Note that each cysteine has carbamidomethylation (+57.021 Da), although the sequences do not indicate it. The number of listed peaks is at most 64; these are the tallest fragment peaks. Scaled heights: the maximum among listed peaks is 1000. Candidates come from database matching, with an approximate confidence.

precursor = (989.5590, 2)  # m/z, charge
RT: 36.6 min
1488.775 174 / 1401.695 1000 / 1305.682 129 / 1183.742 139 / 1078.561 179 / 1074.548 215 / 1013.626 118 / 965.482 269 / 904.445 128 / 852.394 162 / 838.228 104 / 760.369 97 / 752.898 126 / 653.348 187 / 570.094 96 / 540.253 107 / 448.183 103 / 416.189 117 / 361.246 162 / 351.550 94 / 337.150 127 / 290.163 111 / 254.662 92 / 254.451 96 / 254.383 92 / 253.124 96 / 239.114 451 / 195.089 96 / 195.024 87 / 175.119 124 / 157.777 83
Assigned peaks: 239.114 = b2 | 361.246 = y3 | 653.348 = b12²⁺ | 752.898 = b14²⁺ | 852.394 = b8 | 965.482 = b9 | 1013.626 = y9 | 1078.561 = b10 | 1183.742 = y11 | 1305.682 = b12
Putative IDs: {"HTINNQSGIINLQAITIK": "very likely"}
Chemical formula: C86H148N26O27; Monoisotopic mass: 1977.1007 Da; Mass error: +1.4 ppm; Intensity explained: 37%; Bonds covered: 8 of 17; Source protein: CARDB domain-containing protein (Fjoh_0549, A5FMI0); Residues: 367-384; Species: Flavobacterium johnsoniae; Residues whose order the peaks leave open: H1-T2, I3-S7, N11-L12, Q13-A14, T16-K18

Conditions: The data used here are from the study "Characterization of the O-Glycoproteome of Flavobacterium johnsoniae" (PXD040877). Sample organism: Flavobacterium johnsoniae UW101. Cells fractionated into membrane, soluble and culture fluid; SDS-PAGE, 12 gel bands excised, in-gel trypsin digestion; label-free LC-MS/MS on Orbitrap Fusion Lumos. Sample details: strain: UW101; extract: SDS-PAGE gel bands, trypsin digest. The proteins were cleaved with trypsin. The mass spectrometer used for acquisition was Orbitrap Fusion Lumos.